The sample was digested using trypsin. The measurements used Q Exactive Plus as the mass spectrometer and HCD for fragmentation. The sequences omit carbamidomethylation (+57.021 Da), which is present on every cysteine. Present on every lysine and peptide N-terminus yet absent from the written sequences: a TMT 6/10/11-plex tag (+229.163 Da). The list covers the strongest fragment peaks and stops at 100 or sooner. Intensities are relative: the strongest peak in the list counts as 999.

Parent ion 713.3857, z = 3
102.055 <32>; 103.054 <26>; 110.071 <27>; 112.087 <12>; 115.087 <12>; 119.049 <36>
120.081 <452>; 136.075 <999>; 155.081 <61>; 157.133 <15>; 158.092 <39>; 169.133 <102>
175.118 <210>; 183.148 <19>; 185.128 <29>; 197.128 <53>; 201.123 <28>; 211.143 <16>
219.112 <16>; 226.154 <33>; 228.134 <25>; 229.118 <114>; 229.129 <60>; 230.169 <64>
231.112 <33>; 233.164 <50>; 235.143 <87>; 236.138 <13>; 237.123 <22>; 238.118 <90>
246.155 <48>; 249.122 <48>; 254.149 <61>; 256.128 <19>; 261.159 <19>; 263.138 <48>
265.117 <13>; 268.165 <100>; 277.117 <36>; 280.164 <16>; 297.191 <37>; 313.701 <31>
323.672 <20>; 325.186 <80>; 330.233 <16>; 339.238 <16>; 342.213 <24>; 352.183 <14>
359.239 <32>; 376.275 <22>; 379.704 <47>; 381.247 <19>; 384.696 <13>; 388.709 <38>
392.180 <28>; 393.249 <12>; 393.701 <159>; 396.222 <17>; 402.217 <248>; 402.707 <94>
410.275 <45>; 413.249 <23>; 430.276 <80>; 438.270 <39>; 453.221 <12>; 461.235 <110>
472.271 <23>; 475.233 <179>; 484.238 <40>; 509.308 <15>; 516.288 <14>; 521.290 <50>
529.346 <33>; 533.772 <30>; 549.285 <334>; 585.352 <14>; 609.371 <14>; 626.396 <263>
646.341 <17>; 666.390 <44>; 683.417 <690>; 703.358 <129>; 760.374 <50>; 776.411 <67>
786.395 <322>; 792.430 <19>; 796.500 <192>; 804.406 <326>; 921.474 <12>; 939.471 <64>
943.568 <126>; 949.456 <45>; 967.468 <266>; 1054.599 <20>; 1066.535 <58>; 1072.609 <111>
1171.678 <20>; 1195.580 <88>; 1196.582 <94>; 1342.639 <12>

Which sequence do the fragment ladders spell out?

A neutral mass of 2137.135 Da follows from the precursor at m/z 713.3857 with charge 3+.

Start at 19.018 (water plus a proton) and follow the y series from the C-terminus:
y1 175.118: +156.100 = R
y2 246.155: +71.037 = A
y3 359.239: +113.084 = L/I
y4 430.276: +71.037 = A
y5 529.346: +99.070 = V
y6 626.396: +97.050 = P
y7 683.417: +57.021 = G
y8 796.500: +113.083 = L/I
y9 943.568: +147.068 = F
y10 1072.609: +129.041 = E
y11 1171.678: +99.069 = V
From the last y ion to the whole peptide (MH+): 966.46 = an unread stretch

b ladder, starting at 1.007 for a proton, read from the N-terminus:
b2 402.217: +401.210 = a gap that fits D + G, after taking off the terminal +229.16 (order open)
b3 549.285: +147.068 = F
b4 646.341: +97.056 = P
b5 703.358: +57.017 = G
b6 804.406: +101.048 = T
b7 967.468: +163.062 = Y
b8 1066.535: +99.067 = V
b9 1195.580: +129.045 = E
b10 1342.639: +147.059 = F

Reading, N- to C-terminus: [401.210]FPGTYVEFLGPVALAR (unresolved stretches are given as masses). L = Leu or Ile.

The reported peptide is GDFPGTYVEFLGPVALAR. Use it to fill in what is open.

401.210 Da is [TMT6plex]-GD, whose residues add up to 401.211.
The peptide's calculated mass is 2137.141 Da.

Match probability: 99%
Ions assigned: 175.118 = y1; 246.155 = y2; 359.239 = y3; 430.276 = y4; 529.346 = y5; 626.396 = y6; 313.701 = y6^2+; 683.417 = y7; 342.213 = y7^2+; 796.500 = y8; 943.568 = y9; 1072.609 = y10; 1171.678 = y11; 402.217 = b2; 549.285 = b3; 646.341 = b4; 703.358 = b5; 804.406 = b6; 967.468 = b7; 1066.535 = b8; 1195.580 = b9; 1342.639 = b10; 158.092 = y1-17; 229.129 = y2-17; 413.249 = y4-17; 609.371 = y6-17; 666.390 = y7-17; 1054.599 = y10-18; 786.395 = b6-18; 949.456 = b7-18; 521.290 = a3; 776.411 = a6; 939.471 = a7; 155.081 = internal PG; 157.133 = internal AL-28; 169.133 = internal PV-28; 185.128 = internal AL; 197.128 = internal PV; 201.123 = internal VE-28; 229.118 = internal VE; 233.164 = internal FL-28; 235.143 = internal YV-28; 237.123 = internal TY-28; 238.118 = internal PGT-18; 249.122 = internal EF-28; 254.149 = internal GPV; 256.128 = internal PGT; 261.159 = internal FL; 263.138 = internal YV; 265.117 = internal TY; 268.165 = internal LGP; 277.117 = internal EF; 325.186 = internal GPVA; 381.247 = internal PVAL; 392.180 = internal YVE; 102.055 = immonium E; 112.087 = immonium R-17; 120.081 = immonium F; 136.075 = immonium Y; 230.169 = tag ion; 1196.582 = b9 isotope